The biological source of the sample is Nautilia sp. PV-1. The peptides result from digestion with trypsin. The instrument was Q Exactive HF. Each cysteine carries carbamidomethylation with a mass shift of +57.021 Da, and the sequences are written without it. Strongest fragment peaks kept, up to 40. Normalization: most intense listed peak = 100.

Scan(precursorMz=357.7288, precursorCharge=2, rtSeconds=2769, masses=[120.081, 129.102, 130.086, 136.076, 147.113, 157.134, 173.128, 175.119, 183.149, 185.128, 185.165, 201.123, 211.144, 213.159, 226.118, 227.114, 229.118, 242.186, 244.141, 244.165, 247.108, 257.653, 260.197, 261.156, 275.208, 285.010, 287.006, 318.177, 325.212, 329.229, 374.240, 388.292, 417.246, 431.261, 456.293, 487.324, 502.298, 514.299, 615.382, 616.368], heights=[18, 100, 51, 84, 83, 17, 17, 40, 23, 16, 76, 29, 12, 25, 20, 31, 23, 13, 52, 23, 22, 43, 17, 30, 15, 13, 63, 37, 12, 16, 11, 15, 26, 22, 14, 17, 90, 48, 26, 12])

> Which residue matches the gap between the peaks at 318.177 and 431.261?
The interval measures 113.084 and matches leucine or isoleucine (L/I), residue mass 113.084.

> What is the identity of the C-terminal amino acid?
That is lysine (K).

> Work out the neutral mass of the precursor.
Multiplying (m/z − 1.00728) by 2 gives a neutral mass of 713.443 Da.

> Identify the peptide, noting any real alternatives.
  VLAIGNK (very high, 99%)

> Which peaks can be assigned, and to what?
147.113: y1 | 261.156: y2 | 318.177: y3 | 431.261: y4 | 502.298: y5 | 615.382: y6 | 213.159: b2 | 129.102: y1-H2O | 130.086: y1-NH3 | 185.165: a2

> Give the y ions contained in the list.
y1, y2, y3, y4, y5 and y6.

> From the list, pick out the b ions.
b2.